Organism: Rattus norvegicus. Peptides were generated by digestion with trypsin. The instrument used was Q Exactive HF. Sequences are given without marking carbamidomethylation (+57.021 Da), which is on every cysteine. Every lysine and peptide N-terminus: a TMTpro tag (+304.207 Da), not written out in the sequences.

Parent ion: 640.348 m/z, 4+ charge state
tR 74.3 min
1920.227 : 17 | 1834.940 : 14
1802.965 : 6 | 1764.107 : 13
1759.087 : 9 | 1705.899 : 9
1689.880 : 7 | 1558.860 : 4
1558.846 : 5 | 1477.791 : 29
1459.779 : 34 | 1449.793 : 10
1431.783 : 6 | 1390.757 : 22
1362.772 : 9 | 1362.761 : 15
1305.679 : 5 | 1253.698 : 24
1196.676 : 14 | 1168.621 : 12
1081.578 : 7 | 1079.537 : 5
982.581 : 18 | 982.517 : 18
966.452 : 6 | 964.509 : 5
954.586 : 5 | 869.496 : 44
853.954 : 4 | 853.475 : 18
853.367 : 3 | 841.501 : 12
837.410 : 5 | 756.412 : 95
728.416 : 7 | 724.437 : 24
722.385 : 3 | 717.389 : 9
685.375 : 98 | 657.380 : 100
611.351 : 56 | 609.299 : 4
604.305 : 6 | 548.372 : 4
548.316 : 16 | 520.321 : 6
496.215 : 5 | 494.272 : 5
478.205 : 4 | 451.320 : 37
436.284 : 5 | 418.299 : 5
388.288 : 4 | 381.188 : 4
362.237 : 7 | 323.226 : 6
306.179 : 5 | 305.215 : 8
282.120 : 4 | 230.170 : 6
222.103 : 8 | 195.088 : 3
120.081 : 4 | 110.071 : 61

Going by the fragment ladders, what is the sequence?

Neutral precursor mass: 2557.363 Da, from m/z 640.348 at charge 4+.

From the C-terminus, the y series, with water plus one proton (19.018) as its origin:
y1 451.320: +432.302 = K(+304.21)
y2 611.351: +160.031 = C(+57.02)
y3 724.437: +113.086 = L/I
y4 853.475: +129.038 = E
y5 982.517: +129.042 = E
y7 1168.621: +186.104 = possibly S + V
y8 1305.679: +137.058 = H
y(n) 1689.880: +384.201 = a gap of unknown composition
y(n) 1802.965: +113.085 = L/I
Difference between MH+ and the last y ion: 755.41 = a gap of unknown composition

b series, N-terminal end first, starting from the mass of a proton (1.007):
b1 362.237: +361.230 = G with the terminal +304.21
b2 548.316: +186.079 = W
b3 685.375: +137.059 = H
b4 756.412: +71.037 = A
b5 869.496: +113.084 = L/I
b6 982.581: +113.085 = L/I
b8 1196.676: +214.095 = possibly D + V
b9 1253.698: +57.022 = G
b10 1390.757: +137.059 = H
b11 1477.791: +87.034 = S
b13 1705.899: +228.108 = possibly D + L/I, or E + V, or M + P
b14 1834.940: +129.041 = E
Step from the final b ion to the whole peptide (MH+ - H2O): 705.42 = a gap of unknown composition

The complement of y 982.517 lies 99.07 from b 1477.791: V

The steps fix GWHALL[214.095]GHSVEELCK, where a mass stands for residues that they leave open. L stands for leucine or isoleucine, which have the same mass.

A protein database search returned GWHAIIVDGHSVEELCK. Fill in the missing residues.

214.095: VD, 214.095 by calculation
Whole peptide: calculated 2557.361 Da, measured 2557.363.

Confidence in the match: firm, 99%
Labelled peaks: {"imm. H": 110.071, "internal-GH": 195.088, "internal-GHS": 282.120, "intact tag": 305.215, "y2(2+)": 306.179, "b1": 362.237, "internal-GHSV": 381.188, "y1": 451.320, "a2": 520.321, "b2": 548.316, "y2": 611.351, "a3": 657.380, "b3": 685.375, "y3": 724.437, "a4": 728.416, "b4": 756.412, "a5": 841.501, "y4": 853.475, "b5": 869.496, "a6": 954.586, "y5-18": 964.509, "y5": 982.517, "b6": 982.581, "y7": 1168.621, "b8": 1196.676, "b9": 1253.698, "y8": 1305.679, "a10": 1362.761, "b10": 1390.757, "a11": 1449.793, "b11-18": 1459.779, "b11": 1477.791, "b12-18": 1558.846, "y12": 1689.880, "b13": 1705.899, "y13": 1802.965, "b14": 1834.940}